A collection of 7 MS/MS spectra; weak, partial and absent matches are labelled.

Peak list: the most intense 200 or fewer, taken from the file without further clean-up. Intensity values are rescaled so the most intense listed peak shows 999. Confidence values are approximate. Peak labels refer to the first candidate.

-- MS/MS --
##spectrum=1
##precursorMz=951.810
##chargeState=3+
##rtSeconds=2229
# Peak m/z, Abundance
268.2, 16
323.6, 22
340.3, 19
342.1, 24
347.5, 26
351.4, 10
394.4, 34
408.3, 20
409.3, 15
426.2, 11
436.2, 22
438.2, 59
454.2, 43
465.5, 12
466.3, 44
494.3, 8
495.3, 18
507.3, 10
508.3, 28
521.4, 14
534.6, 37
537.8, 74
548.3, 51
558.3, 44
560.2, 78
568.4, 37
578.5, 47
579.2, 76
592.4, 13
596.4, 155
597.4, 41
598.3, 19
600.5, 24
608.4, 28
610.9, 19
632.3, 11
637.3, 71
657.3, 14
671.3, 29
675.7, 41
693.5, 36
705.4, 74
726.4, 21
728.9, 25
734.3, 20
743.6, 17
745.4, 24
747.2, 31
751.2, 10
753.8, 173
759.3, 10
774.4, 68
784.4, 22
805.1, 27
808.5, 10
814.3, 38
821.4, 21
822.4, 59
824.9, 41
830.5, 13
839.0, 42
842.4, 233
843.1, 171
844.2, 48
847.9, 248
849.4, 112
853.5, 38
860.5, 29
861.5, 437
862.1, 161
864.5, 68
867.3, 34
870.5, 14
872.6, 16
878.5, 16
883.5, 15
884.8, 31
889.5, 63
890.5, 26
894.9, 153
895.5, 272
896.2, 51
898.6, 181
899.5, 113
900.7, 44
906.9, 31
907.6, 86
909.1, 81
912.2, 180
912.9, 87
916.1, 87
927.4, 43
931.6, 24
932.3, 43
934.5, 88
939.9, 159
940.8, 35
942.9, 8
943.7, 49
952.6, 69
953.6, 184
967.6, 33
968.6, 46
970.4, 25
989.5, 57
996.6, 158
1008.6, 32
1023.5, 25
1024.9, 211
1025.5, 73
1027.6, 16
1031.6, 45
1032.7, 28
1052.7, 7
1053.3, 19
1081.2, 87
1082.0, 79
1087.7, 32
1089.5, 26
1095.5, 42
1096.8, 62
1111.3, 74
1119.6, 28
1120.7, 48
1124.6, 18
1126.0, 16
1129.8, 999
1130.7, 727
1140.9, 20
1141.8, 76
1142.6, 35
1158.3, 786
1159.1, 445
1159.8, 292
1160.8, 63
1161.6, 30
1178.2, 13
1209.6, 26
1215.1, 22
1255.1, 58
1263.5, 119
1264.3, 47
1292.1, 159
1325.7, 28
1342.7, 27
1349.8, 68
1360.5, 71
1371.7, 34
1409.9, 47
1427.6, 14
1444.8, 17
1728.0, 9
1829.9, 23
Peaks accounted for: 558.3 y6, 726.4 y8 +PA, 967.6 y11 +PSG, 1095.5 y13 +AG, 1409.9 y16 +KGE, 847.9 y19²⁺ +P[Oxidation]GD, 912.2 y21²⁺ +GA, 1024.9 y24²⁺ +GPA, 1081.2 y25²⁺ +P[Oxidation], 1129.8 y26²⁺ +P, 1158.3 y27²⁺ +G, 1263.5 y29²⁺ +PI, 1292.1 y30²⁺ +G, 861.5 y30³⁺, 895.5 y31³⁺ +T, 596.4 b7, 693.5 b8 +P, 1031.6 b12, 1159.8 b14 +GA, 1444.8 b17 +P[Oxidation]GD, 1829.9 b21, 853.5 y10-NH3, 578.5 b7-H2O, 597.4 b7 M+1, 1032.7 b12 M+1, 1160.8 b14 M+1
Candidate peptides: {"GLTGPIGPP[Oxidation]GPAGAP[Oxidation]GDKGEAGPSGPAGPTGAR": "40%"}

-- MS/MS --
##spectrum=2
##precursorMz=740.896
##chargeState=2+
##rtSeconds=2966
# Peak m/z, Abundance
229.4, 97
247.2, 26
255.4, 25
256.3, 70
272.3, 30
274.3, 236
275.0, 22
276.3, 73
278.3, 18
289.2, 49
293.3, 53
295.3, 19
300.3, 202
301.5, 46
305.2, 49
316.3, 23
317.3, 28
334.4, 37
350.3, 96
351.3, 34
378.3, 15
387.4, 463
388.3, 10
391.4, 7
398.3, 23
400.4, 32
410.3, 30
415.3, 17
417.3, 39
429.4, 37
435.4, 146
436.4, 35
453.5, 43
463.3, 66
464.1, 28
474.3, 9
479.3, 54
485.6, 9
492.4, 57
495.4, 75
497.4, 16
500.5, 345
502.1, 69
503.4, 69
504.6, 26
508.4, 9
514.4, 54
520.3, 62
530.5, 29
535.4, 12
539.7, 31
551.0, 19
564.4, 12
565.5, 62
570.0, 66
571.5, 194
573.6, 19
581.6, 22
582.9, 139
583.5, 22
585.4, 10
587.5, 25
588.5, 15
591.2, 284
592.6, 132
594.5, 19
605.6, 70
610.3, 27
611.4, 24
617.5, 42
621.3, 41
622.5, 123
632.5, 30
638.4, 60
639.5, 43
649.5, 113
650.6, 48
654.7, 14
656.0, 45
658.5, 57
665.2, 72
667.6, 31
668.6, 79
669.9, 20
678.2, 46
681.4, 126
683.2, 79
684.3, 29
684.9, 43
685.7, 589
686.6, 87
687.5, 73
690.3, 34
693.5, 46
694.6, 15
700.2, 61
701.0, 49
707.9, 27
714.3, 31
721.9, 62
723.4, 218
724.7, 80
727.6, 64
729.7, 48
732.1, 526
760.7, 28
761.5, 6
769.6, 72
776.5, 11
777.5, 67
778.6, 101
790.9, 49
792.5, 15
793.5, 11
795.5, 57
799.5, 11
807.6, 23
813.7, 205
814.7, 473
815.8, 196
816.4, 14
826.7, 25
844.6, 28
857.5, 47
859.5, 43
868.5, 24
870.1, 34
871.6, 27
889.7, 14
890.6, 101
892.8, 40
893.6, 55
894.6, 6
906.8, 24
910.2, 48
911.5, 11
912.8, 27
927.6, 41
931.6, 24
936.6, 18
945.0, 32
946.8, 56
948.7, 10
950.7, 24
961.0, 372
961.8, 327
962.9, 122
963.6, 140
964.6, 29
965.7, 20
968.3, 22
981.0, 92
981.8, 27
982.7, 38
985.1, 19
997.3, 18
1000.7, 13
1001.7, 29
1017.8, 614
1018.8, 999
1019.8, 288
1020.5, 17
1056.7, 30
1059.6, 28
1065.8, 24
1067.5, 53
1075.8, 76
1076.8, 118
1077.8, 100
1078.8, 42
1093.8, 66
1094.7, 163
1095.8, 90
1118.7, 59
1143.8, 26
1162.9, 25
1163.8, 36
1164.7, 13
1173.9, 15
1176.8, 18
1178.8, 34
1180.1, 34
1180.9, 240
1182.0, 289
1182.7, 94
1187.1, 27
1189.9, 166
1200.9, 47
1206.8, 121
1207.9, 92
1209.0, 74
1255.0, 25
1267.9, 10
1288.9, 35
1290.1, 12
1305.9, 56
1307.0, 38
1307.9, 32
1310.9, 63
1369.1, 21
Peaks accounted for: 274.3 y2 +VR, 387.4 y3 +L, 500.5 y4 +L, 571.5 y5 +A, 686.6 y6 +N[Deamidated], 814.7 y7 +Q, 1018.8 y9 +GF, 1310.9 y11 +EY, 300.3 b3 +LGE, 463.3 b4 +Y, 795.5 b7 +GFQ, 1094.7 b10 +N[Deamidated]AL, 1001.7 y9-NH3, 649.5 b6-H2O, 777.5 b7-H2O, 893.6 b8-NH3, 963.6 b9-H2O, 1288.9 b12-H2O, 272.3 a3, 435.4 a4, 492.4 a5, 732.1 parent-H2O²⁺, 388.3 y3 M+1, 650.6 b6-H2O M+1, 815.8 y7 M+1, 894.6 b8-NH3 M+1, 1019.8 y9 M+1, 1095.8 b10 M+1, 1290.1 b12-H2O M+1
Candidate peptides: {"LGEYGFQN[Deamidated]ALLVR": "40%", "LGEYGFQN[Deamidated]ALIVR": "40%", "LGEYGFQ[Deamidated]NALLVR": "20%"}

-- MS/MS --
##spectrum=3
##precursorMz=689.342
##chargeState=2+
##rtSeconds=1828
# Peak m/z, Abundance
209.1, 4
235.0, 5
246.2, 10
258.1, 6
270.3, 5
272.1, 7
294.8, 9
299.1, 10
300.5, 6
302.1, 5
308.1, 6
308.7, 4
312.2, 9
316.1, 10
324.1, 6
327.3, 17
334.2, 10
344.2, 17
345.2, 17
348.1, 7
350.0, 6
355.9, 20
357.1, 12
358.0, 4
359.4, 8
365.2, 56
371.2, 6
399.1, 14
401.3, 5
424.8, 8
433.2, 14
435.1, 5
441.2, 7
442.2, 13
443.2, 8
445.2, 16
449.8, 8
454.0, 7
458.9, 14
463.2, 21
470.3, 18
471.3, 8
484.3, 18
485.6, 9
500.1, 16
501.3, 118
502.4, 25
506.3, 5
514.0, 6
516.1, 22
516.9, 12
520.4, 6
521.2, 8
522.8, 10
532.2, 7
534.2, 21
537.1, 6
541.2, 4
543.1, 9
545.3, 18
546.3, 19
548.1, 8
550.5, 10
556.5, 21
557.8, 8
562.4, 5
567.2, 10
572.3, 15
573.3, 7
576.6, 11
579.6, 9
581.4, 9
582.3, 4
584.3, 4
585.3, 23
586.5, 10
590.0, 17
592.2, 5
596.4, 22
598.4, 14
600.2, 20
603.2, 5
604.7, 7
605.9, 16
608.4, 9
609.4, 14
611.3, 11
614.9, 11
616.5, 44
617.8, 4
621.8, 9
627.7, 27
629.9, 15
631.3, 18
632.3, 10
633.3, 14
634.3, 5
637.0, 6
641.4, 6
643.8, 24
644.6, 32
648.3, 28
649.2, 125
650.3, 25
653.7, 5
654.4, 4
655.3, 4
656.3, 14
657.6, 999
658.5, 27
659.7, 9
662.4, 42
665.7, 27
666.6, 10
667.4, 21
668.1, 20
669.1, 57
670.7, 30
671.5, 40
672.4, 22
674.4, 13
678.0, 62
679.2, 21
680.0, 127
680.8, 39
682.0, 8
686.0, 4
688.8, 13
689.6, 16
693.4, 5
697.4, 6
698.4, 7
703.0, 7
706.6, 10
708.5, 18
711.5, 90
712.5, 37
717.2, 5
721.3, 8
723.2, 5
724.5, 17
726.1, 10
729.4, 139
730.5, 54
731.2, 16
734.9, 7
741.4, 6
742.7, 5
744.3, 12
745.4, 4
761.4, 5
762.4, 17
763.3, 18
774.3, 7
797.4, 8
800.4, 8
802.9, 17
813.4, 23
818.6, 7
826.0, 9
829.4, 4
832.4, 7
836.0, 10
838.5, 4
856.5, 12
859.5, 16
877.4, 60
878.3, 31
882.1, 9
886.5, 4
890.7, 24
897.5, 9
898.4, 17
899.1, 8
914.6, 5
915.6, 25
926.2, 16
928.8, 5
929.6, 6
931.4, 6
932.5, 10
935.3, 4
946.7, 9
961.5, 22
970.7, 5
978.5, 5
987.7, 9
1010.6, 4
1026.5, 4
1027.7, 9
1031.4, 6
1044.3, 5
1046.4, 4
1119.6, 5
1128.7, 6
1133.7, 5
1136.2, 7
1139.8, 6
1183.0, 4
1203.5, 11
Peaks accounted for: 501.3 y4, 616.5 y5 +N[Deamidated], 729.4 y6 +I, 365.2 y6²⁺, 915.6 y8 +AD, 463.2 b4, 534.2 b5 +A, 649.2 b6 +D, 877.4 b8 +IN[Deamidated], 711.5 y6-H2O, 516.1 b5-H2O, 680.0 parent-H2O²⁺, 502.4 y4 M+1, 650.3 b6 M+1, 730.5 y6 M+1, 878.3 b8 M+1
Candidate peptides: {"M[Oxidation]SVEADIN[Deamidated]GLRR": "90%"}
Elemental formula: C55H96N18O21S
Bonds covered: 5 of 11
Species: Homo sapiens

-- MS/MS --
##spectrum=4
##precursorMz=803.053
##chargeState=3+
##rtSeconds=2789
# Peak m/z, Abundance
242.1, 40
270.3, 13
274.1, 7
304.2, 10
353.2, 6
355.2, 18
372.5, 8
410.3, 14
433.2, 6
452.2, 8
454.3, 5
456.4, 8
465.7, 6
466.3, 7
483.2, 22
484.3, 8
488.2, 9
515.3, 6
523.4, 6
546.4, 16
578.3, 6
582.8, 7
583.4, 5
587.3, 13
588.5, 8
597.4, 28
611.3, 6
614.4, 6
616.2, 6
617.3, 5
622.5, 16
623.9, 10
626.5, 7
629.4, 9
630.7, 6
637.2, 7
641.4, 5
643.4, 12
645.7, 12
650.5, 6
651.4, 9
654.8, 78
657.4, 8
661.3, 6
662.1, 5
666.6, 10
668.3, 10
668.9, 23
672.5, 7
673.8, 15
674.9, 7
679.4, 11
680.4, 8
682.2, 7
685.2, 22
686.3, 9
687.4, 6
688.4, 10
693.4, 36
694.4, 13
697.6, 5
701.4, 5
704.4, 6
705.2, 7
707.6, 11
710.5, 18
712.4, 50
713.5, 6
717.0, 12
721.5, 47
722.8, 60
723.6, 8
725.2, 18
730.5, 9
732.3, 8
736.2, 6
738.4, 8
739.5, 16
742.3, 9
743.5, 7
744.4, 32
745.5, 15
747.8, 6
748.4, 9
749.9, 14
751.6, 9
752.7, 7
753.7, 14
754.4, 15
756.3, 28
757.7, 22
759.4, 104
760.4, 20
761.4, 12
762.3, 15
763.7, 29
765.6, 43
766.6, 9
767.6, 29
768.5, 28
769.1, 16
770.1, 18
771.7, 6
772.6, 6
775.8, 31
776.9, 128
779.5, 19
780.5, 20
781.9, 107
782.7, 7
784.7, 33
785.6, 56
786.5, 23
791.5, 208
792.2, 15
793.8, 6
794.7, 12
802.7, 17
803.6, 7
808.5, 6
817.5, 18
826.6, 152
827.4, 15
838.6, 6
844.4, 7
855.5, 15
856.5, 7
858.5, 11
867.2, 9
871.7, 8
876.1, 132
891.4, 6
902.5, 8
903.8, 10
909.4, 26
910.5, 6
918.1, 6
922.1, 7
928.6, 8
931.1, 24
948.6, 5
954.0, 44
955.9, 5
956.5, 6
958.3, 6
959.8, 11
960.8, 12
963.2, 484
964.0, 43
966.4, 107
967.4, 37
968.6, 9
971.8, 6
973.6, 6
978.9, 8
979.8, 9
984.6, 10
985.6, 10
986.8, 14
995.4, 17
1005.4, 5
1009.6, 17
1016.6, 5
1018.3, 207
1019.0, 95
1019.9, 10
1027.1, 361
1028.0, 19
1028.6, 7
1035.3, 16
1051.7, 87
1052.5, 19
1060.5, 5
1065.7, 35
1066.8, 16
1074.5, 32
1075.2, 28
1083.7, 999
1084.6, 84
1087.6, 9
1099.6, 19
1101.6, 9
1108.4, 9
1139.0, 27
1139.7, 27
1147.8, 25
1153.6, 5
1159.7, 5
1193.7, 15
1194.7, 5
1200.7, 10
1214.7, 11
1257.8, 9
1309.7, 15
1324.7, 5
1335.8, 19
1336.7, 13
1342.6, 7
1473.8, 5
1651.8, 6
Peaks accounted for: 693.4 y5, 909.4 y7 +TD, 966.4 y8 +G, 1065.7 y9 +V, 597.4 y10²⁺ +K, 654.8 y11²⁺ +D, 776.9 y13²⁺ +ED, 826.6 y14²⁺ +V, 876.1 y15²⁺ +V, 963.2 y16²⁺ +C[Propionamide], 1027.1 y17²⁺ +Q, 685.2 y17³⁺, 1083.7 y18²⁺ +I, 722.8 y18³⁺, 1147.8 y19²⁺ +Q, 765.6 y19³⁺, 242.1 b2 +LQ, 483.2 b4 +IQ, 756.3 b6 +C[Propionamide]V, 721.5 b12²⁺, 954.0 y16-H2O²⁺, 1074.5 y18-H2O²⁺, 759.4 y19-H2O³⁺, 791.5 b14-H2O²⁺, 1018.3 y17-H2O²⁺ or y17-NH3²⁺, 484.3 b4 M+1, 694.4 y5 M+1, 910.5 y7 M+1, 1066.8 y9 M+1
Candidate peptides: {"LQIQC[Propionamide]VVEDDKVGTDM[Oxidation]LEER": "90%"}
Elemental formula: C99H167N27O38S2
Bonds covered: 13 of 19
Species: Canis lupus

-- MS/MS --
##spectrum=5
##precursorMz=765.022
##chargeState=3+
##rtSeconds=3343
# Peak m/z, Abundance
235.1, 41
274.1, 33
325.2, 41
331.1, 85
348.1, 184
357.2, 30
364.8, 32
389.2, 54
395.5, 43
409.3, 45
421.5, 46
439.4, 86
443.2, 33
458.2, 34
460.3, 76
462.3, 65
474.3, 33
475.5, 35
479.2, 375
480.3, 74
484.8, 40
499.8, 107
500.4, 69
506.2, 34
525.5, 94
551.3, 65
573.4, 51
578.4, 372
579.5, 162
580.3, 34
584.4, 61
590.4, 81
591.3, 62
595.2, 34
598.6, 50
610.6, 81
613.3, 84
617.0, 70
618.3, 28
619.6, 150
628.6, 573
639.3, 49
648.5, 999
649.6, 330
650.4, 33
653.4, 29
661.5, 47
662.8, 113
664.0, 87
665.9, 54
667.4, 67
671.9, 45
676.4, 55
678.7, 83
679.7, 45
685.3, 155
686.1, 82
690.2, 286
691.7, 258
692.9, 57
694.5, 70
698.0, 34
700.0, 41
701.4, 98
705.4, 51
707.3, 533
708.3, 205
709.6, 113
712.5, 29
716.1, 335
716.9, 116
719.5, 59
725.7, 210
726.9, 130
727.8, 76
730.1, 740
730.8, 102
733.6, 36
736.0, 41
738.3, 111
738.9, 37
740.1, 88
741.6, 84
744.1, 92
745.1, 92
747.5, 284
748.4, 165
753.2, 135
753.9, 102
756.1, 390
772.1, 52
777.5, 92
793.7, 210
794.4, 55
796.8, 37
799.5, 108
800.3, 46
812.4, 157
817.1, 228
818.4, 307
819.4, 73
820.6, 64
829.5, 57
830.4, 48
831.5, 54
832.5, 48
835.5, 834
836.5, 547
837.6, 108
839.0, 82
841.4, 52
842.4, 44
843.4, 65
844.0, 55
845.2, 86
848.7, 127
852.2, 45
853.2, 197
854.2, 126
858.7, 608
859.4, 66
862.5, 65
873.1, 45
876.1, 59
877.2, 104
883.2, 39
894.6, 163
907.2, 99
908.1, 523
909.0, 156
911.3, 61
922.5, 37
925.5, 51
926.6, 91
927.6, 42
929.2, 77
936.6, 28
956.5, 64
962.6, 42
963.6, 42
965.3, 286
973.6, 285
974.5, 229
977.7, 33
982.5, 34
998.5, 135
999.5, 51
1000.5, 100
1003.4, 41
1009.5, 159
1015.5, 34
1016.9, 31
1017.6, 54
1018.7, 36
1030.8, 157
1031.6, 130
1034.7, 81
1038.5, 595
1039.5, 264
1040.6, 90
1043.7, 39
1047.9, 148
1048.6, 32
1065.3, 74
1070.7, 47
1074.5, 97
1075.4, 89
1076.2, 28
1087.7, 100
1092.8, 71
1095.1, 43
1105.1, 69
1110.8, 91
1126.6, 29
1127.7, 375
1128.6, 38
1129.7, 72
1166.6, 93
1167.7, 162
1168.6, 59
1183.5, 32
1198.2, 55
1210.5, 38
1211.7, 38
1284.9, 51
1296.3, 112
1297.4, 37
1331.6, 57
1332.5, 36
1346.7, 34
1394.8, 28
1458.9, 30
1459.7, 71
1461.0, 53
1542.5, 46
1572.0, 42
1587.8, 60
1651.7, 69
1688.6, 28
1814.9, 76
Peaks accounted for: 348.1 y3 +NSK, 479.2 y4 +M, 578.4 y5 +V, 707.3 y6 +E, 835.5 y7 +Q, 998.5 y8 +Y, 499.8 y8²⁺, 1127.7 y9 +E, 628.6 y10²⁺ +K, 685.3 y11²⁺ +L, 817.1 y13²⁺ +C[Trioxidation]L, 1047.9 y17²⁺, 443.2 b4, 590.4 b5 +M[Oxidation], 661.5 b6 +A, 812.4 b7 +C[Trioxidation], 925.5 b8 +L, 1038.5 b9 +L, 1166.6 b10 +K, 648.5 b11²⁺ +E, 730.1 b12²⁺ +Y, 858.7 b14²⁺ +QE, 1814.9 b15 +V, 908.1 b15²⁺, 973.6 b16²⁺ +M, 1030.8 b17²⁺ +N, 1074.5 b18²⁺ +S, 818.4 y7-NH3, 331.1 b6²⁺ or y3-NH3, 741.6 y12²⁺ or y18³⁺, 480.3 y4 M+1, 579.5 y5 M+1, 708.3 y6 M+1, 819.4 y7-NH3 M+1, 836.5 y7 M+1, 999.5 y8 M+1, 1039.5 b9 M+1, 1128.6 y9 M+1
Candidate peptides: {"AKQDM[Oxidation]AC[Trioxidation]LLKEYQEVMNSK": "85%"}
Elemental formula: C94H157N25O35S3
Bonds covered: 16 of 18

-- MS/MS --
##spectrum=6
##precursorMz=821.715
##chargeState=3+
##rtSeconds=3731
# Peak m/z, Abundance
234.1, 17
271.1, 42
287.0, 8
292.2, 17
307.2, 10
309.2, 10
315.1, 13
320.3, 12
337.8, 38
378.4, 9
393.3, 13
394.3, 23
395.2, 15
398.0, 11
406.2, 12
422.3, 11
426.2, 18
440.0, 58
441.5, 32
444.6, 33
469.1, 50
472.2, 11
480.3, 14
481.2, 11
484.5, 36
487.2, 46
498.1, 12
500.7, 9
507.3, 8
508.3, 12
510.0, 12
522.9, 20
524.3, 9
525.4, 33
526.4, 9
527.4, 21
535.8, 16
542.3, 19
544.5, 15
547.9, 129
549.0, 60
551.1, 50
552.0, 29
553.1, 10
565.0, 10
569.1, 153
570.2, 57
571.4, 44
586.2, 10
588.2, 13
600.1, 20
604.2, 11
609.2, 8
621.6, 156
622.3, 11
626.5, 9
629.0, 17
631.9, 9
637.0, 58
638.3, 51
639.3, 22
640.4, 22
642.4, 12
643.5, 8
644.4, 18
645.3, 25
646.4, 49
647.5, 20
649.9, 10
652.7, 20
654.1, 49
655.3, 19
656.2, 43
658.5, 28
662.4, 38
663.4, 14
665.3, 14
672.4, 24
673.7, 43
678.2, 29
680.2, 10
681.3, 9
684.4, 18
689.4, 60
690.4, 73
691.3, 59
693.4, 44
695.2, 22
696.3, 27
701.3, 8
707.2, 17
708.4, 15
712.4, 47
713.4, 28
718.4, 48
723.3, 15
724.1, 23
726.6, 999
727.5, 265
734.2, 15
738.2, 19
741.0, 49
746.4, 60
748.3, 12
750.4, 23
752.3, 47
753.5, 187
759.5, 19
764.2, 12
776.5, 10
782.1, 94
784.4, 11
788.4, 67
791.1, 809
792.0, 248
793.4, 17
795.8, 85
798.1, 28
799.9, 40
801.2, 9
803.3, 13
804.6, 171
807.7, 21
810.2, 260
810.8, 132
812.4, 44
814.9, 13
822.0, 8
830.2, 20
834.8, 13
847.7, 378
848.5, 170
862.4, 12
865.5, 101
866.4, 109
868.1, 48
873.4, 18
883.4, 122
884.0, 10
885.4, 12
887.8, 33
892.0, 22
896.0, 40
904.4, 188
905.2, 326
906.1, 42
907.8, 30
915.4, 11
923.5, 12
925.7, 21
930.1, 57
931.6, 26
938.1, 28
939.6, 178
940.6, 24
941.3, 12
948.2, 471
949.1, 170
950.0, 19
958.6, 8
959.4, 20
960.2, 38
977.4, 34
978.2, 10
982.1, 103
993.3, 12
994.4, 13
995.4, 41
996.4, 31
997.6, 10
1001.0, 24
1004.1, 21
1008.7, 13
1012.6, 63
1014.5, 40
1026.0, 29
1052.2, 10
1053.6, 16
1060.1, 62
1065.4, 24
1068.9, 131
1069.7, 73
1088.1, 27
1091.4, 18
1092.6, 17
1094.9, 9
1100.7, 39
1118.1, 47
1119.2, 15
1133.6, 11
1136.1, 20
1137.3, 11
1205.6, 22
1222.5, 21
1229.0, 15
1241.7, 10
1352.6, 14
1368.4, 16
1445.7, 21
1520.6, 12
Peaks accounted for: 547.9 y9²⁺, 621.6 y10²⁺ +F, 726.6 y12²⁺ +PL, 791.1 y13²⁺ +E, 847.7 y14²⁺ +L, 904.4 y15²⁺ +N, 948.2 y16²⁺ +S, 1088.1 y18²⁺ +C[Trioxidation]E, 440.0 b3 +QC[Carbamidomethyl]C[Trioxidation], 569.1 b4 +E, 656.2 b5 +S, 883.4 b7 +NL, 1222.5 b10 +EPL, 527.4 y4-H2O, 782.1 y13-H2O²⁺, 271.1 b2-H2O, 551.1 b4-H2O, 865.5 b7-H2O, 866.4 b7-NH3, 570.2 b4 M+1
Candidate peptides: {"QC[Carbamidomethyl]C[Trioxidation]ESNLEPLFSGYIETLRR": "90%"}
Elemental formula: C103H163N29O37S2
Bonds covered: 9 of 19

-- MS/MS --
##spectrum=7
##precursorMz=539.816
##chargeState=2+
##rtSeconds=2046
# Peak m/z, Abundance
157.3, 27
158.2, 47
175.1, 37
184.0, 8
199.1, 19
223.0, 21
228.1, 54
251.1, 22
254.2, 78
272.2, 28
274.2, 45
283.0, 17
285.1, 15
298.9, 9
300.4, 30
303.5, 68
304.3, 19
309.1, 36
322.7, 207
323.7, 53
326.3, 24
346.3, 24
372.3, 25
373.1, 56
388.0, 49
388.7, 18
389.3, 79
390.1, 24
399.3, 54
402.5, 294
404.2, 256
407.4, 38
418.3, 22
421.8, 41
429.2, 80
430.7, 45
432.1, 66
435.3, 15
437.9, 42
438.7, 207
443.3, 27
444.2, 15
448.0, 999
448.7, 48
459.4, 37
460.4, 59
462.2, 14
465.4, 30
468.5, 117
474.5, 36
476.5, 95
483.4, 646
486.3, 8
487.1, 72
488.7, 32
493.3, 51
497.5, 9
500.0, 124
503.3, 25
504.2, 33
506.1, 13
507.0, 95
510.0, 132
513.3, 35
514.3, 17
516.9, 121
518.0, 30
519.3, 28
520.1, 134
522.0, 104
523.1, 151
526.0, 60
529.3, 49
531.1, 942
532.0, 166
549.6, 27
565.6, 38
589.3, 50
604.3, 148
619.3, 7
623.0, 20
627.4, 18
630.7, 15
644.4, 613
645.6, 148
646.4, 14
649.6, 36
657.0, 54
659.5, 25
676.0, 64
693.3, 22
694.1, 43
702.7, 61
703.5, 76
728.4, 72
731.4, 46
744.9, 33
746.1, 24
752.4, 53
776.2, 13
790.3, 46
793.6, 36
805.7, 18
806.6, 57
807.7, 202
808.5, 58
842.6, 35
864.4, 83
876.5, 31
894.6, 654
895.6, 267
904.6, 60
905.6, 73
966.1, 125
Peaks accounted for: nothing assigned
Candidate peptides: no peptide assigned

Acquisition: The sample originates from Canis lupus familiaris. Proteins were cut into peptides with trypsin. Data were collected with CID fragmentation on LTQ Orbitrap Elite. Fragment masses are of low resolution, good to about 0.5 m/z.